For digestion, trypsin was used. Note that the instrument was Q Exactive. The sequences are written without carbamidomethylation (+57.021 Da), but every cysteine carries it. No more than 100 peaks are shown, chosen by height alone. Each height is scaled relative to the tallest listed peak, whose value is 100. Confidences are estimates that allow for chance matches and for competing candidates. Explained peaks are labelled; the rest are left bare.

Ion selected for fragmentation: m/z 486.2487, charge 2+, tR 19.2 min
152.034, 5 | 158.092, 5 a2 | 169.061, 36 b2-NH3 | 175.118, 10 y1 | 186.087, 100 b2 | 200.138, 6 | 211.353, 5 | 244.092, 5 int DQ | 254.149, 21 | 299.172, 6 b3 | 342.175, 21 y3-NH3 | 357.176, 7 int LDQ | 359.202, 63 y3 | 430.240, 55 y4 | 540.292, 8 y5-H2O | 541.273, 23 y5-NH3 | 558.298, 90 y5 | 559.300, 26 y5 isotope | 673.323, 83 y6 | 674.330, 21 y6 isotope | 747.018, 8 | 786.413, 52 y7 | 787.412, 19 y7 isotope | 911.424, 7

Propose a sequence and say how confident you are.
ANLDQAPSR, very strong

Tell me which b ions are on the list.
b2 and b3.

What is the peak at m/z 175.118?
Identity of m/z 175.118: y1 - the last residue (R), charge 1+.

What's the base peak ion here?
The m/z 186.087 peak is b2, meaning the first 2 residues (AN), charge 1+.

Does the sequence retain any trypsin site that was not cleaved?
None present.